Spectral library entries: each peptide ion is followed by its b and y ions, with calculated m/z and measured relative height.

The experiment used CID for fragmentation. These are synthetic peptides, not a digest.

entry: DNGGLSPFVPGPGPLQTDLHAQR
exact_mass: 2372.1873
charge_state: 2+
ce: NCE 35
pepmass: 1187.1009
MZ, RA %, ion
344.120, 1, b4+
374.215, 1, y3+
457.204, 1, b5+
511.274, 2, y4+
544.236, 1, b6+
618.328, 1, y11++
624.358, 6, y5+
641.289, 1, b7+
666.855, 2, y12++
695.365, 1, y13++
739.385, 3, y6+
743.892, 18, y14++
788.357, 1, b8+
793.426, 3, y15++
840.432, 2, y7+
866.960, 1, y16++
887.426, 8, b9+
959.003, 6, y18++
968.491, 2, y8+
984.479, 1, b10+
1000.497, 1, b20++
1015.545, 1, y19++
1041.500, 1, b11+
1081.575, 1, y9+
1138.553, 1, b12+
1178.628, 3, y10+
1195.574, 1, b13+
1235.649, 1, y11+
1292.627, 1, b14+
1332.702, 6, y12+
1389.723, 4, y13+
1405.711, 1, b15+
1486.776, 100, y14+
1533.770, 1, b16+
1585.844, 5, y15+
1634.817, 1, b17+
1732.913, 1, y16+
1749.844, 1, b18+
1829.966, 3, y17+
1862.928, 1, b19+
1916.998, 1, y18+

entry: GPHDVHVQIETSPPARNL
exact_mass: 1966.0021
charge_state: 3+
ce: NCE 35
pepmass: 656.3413
MZ, RA %, ion
204.087, 1, b4++
237.145, 1, y4++
246.145, 1, y2+
285.672, 2, y5++
292.140, 2, b3+
322.151, 2, b6++
334.198, 41, y6++
371.685, 3, b7++
377.714, 4, y7++
402.246, 2, y3+
407.167, 5, b4+
428.238, 4, y8++
435.714, 17, b8++
473.283, 3, y4+
492.257, 29, b9++
492.759, 29, y9++
506.236, 4, b5+
549.301, 10, y10++
556.778, 45, b10++
570.336, 24, y5+
607.302, 59, b11++
613.330, 28, y11++
643.295, 32, b6+
667.389, 100, y6+
699.344, 8, b13++
731.394, 4, y13++
742.363, 10, b7+
747.870, 4, b14++
754.421, 29, y7+
780.928, 16, y14++
783.389, 5, b15++
838.442, 6, y15++
855.468, 35, y8+
861.440, 10, b16++
870.422, 6, b8+
906.971, 3, y16++
918.461, 15, b17++
955.498, 1, y17++
983.506, 6, b9+
984.511, 21, y9+
1097.595, 9, y10+
1112.548, 4, b10+
1213.596, 1, b11+
1225.654, 1, y11+
1300.628, 8, b12+
1324.722, 1, y12+
1461.781, 1, y13+

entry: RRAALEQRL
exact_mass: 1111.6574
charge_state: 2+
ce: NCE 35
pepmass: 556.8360
MZ, RA %, ion
228.146, 1, b4++
288.203, 1, y2+
313.210, 2, b2+
329.698, 1, y5++
349.209, 2, b6++
365.216, 1, y6++
384.247, 1, b3+
413.238, 3, b7++
416.262, 37, y3+
455.284, 1, b4+
478.785, 40, y8++
491.289, 100, b8++
545.304, 2, y4+
568.368, 4, b5+
658.388, 1, y5+
697.410, 23, b6+
729.425, 1, y6+
800.462, 9, y7+
825.469, 2, b7+
956.564, 2, y8+
981.570, 1, b8+

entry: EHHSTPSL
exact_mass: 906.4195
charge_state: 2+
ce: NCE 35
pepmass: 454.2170
MZ, RA %, ion
132.102, 4, y1+
219.134, 10, y2+
246.104, 1, b4++
267.109, 4, b2+
296.627, 1, b5++
316.187, 100, y3+
321.166, 1, y6++
345.154, 7, b6++
388.670, 55, b7++
389.696, 5, y7++
404.168, 8, b3+
417.234, 9, y4+
491.200, 4, b4+
504.266, 1, y5+
592.247, 45, b5+
641.325, 8, y6+
689.300, 2, b6+
776.332, 10, b7+
778.384, 1, y7+

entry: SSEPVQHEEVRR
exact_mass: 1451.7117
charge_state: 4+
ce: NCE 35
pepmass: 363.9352
MZ, RA %, ion
111.078, 1, y2+++
166.114, 1, y2++
175.071, 14, b2+
175.119, 14, y1+
187.115, 1, y4+++
215.648, 25, y3++
230.129, 1, y5+++
275.816, 1, y6+++
280.169, 2, y4++
304.114, 2, b3+
331.220, 37, y2+
344.690, 9, y5++
383.180, 1, b7++
383.876, 100, y9+++
401.167, 1, b4+
413.220, 9, y6++
426.874, 19, b11+++
426.890, 19, y10+++
447.701, 85, b8++
455.901, 27, y11+++
477.249, 6, y7++
500.235, 1, b5+
512.223, 7, b9++
526.783, 2, y8++
559.331, 1, y4+
575.310, 19, y9++
628.294, 1, b6+
683.347, 1, y11++

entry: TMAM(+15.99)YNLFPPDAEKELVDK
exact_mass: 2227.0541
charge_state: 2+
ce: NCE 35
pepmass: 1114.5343
MZ, RA %, ion
361.208, 1, y3+
451.168, 1, b4+
474.292, 2, y4+
572.298, 1, y10++
603.335, 1, y5+
614.231, 1, b5+
620.825, 1, y11++
694.359, 1, y12++
728.274, 1, b6+
731.430, 3, y6+
750.901, 1, y13++
813.371, 1, b14++
841.358, 4, b7+
860.472, 1, y7+
877.892, 1, b15++
889.454, 5, y15++
931.509, 8, y8+
934.434, 1, b16++
962.972, 2, y16++
983.968, 1, b17++
988.427, 10, b8+
1046.536, 4, y9+
1064.010, 1, y18++
1143.589, 5, y10+
1182.532, 1, b10+
1240.642, 100, y11+
1297.559, 1, b11+
1368.596, 1, b12+
1387.710, 19, y12+
1497.639, 1, b13+
1500.794, 4, y13+
1614.837, 4, y14+
1625.734, 1, b14+
1754.776, 2, b15+
1777.901, 2, y15+
1867.860, 2, b16+
1924.936, 1, y16+
1966.929, 2, b17+

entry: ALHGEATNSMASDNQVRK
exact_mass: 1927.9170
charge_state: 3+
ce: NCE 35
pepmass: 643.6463
MZ, RA %, ion
185.128, 1, b2+
190.108, 1, b4++
254.629, 1, b5++
265.674, 1, y4++
290.148, 1, b6++
303.214, 3, y2+
322.187, 21, b3+
322.696, 21, y5++
379.209, 2, b4+
380.209, 2, y6++
397.693, 1, b8++
402.282, 2, y3+
423.725, 4, y7++
441.209, 3, b9++
459.244, 3, y8++
506.729, 1, b10++
508.251, 3, b5+
524.764, 2, y9++
530.341, 2, y4+
542.248, 2, b11++
568.280, 3, y10++
579.289, 4, b6+
585.764, 2, b12++
625.301, 12, y11++
644.384, 1, y5+
675.825, 5, y12++
680.336, 1, b7+
700.299, 1, b14++
711.344, 11, y13++
759.411, 3, y6+
775.865, 13, y14++
794.379, 2, b8+
804.376, 100, y15++
813.862, 1, b16++
846.443, 9, y7+
881.411, 5, b9+
891.913, 4, b17++
917.480, 7, y8+
929.447, 1, y17++
1012.452, 2, b10+
1048.520, 1, y9+
1083.489, 1, b11+
1135.552, 1, y10+
1170.521, 1, b12+
1249.595, 1, y11+
1285.548, 2, b13+
1399.591, 1, b14+
1527.649, 1, b15+
1550.723, 1, y14+
1626.718, 1, b16+

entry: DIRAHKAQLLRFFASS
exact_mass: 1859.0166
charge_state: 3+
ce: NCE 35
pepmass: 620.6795
MZ, RA %, ion
193.082, 4, y2+
193.113, 4, b3++
229.118, 2, b2+
264.119, 1, y3+
297.161, 2, b5++
361.209, 28, b6++
385.219, 4, b3+
396.727, 22, b7++
411.187, 2, y4+
414.224, 1, y7++
456.257, 3, b4+
460.757, 7, b8++
517.299, 19, b9++
534.795, 3, y9++
558.256, 6, y5+
570.314, 17, y10++
573.841, 11, b10++
593.315, 43, b5+
634.362, 5, y11++
651.891, 14, b11++
702.891, 2, y12++
714.357, 11, y6+
721.410, 8, b6+
725.425, 10, b12++
738.410, 6, y13++
792.448, 11, b7+
798.960, 19, b13++
816.460, 6, y14++
827.441, 22, y7+
834.478, 100, b14++
877.994, 28, b15++
920.506, 1, b8+
940.525, 16, y8+
1033.590, 1, b9+
1068.584, 14, y9+
1139.621, 14, y10+
1146.674, 1, b10+
1267.716, 1, y11+
1404.775, 1, y12+

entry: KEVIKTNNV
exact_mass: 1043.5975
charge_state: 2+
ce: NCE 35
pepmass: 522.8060
MZ, RA %, ion
232.129, 6, y2+
258.145, 17, b2+
288.161, 1, y5++
299.700, 1, b5++
346.172, 3, y3+
350.224, 1, b6++
357.213, 19, b3+
394.237, 1, y7++
407.245, 4, b7++
447.220, 26, y4+
464.267, 9, b8++
470.297, 42, b4+
575.315, 42, y5+
598.392, 20, b5+
688.399, 43, y6+
699.440, 5, b6+
787.467, 80, y7+
813.483, 8, b7+
916.510, 100, y8+
927.526, 2, b8+

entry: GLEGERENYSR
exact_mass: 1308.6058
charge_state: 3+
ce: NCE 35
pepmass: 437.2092
MZ, RA %, ion
171.113, 9, b2+
175.119, 1, y1+
213.111, 1, y3++
262.151, 1, y2+
270.132, 1, y4++
300.155, 3, b3+
321.664, 1, b6++
334.654, 1, y5++
357.177, 1, b4+
386.185, 1, b7++
412.704, 2, y6++
425.214, 8, y3+
443.207, 1, b8++
477.225, 3, y7++
486.219, 1, b5+
505.736, 25, y8++
524.738, 1, b9++
539.257, 1, y4+
568.254, 1, b10++
570.257, 100, y9++
642.321, 1, b6+
668.300, 1, y5+
771.363, 1, b7+

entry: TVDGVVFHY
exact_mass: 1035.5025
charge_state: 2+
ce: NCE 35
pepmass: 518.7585
MZ, RA %, ion
182.081, 5, y1+
201.123, 24, b2+
283.142, 1, y4++
316.150, 6, b3+
319.140, 3, y2+
332.676, 1, y5++
361.187, 1, y6++
373.172, 2, b4+
428.222, 5, b8++
466.208, 10, y3+
468.235, 1, y8++
472.240, 7, b5+
565.277, 31, y4+
571.309, 4, b6+
664.345, 3, y5+
718.377, 1, b7+
721.367, 11, y6+
836.394, 100, y7+
855.436, 8, b8+
935.462, 1, y8+

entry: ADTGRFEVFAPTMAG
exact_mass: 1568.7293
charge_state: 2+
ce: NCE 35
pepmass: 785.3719
MZ, RA %, ion
278.117, 2, y3+
288.119, 1, b3+
345.140, 1, b4+
379.165, 1, y4+
389.180, 1, b7++
438.714, 1, b8++
476.217, 46, y5+
501.242, 2, b5+
512.248, 1, b9++
547.254, 28, y6+
596.293, 1, b11++
613.305, 2, y11++
641.816, 1, y12++
646.817, 9, b12++
648.310, 3, b6+
692.340, 5, y13++
694.323, 19, y7+
712.337, 51, b13++
747.856, 100, b14++
777.353, 4, b7+
793.391, 1, y8+
876.421, 25, b8+
922.434, 1, y9+
1023.489, 39, b9+
1069.502, 1, y10+
1094.526, 83, b10+
1191.579, 1, b11+
1225.603, 1, y11+
1282.625, 1, y12+
1292.627, 4, b12+
1383.673, 1, y13+
1423.667, 1, b13+
1498.699, 1, y14+

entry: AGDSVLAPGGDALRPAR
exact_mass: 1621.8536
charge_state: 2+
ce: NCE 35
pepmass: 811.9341
MZ, RA %, ion
244.093, 1, b3+
246.156, 1, y2+
331.125, 1, b4+
343.209, 7, y3+
428.243, 2, y8++
430.193, 1, b5+
456.754, 1, y9++
499.310, 1, y4+
505.281, 11, y10++
540.799, 7, y11++
543.277, 2, b6+
597.341, 6, y12++
612.394, 1, y5+
614.314, 4, b7+
646.875, 2, y13++
683.431, 26, y6+
689.360, 1, b15++
690.391, 100, y14++
711.367, 1, b8+
724.878, 1, b16++
747.905, 6, y15++
768.389, 1, b9+
776.416, 1, y16++
798.458, 1, y7+
825.410, 1, b10+
855.480, 1, y8+
912.501, 1, y9+
940.437, 3, b11+
1009.554, 14, y10+
1011.474, 1, b12+
1080.591, 3, y11+
1124.558, 1, b13+
1193.675, 2, y12+
1280.659, 7, b14+
1292.743, 1, y13+
1377.712, 1, b15+
1379.775, 1, y14+
1448.749, 3, b16+
1494.802, 1, y15+